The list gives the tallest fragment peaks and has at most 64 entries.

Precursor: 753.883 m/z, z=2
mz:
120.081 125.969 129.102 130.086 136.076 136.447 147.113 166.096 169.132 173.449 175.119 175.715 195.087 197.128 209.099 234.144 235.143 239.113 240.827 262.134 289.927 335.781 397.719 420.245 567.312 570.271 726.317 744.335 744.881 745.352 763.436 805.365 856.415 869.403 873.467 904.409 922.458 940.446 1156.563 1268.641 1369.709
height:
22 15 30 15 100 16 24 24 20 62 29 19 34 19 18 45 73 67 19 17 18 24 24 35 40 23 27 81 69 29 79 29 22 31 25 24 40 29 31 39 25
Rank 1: HTTFEQPVFSVSK
Reliability: secure
Mods: none
Chemical formula: C69H103N17O21
Calculated mass: 1505.7514 Da
Explained intensity: 49%
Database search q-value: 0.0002
Protein match: Dual specificity protein kinase TTK (TTK, P33981)
Taxon: Homo sapiens
Order taken from the database: T3-Q6, P7-V8, S10-V11
Annotated peaks: 120.081 imm(F), 129.102 y_1-H2O, 130.086 y_1-NH3, 147.113 y_1, 169.132 int(PV-CO), 197.128 int(PV), 234.144 y_2, 239.113 b_2, 420.245 y_4, 567.312 y_5, 726.317 b_6-H2O, 744.335 b_6, 744.881 precursor-H2O^2+, 763.436 y_7, 873.467 y_8-H2O, 940.446 b_8, 1268.641 y_11, 1369.709 y_12

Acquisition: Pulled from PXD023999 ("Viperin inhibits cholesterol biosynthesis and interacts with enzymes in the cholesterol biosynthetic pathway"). organism=Homo sapiens. The sample: strain: HEK293T; material: cells; genotype: 3x-FLAG empty vector; treatment: anti-FLAG pull-down; extract: anti-FLAG immunoprecipitation. Enzyme used for proteolysis: trypsin. Tandem mass spectra were obtained on Orbitrap Fusion by means of HCD fragmentation.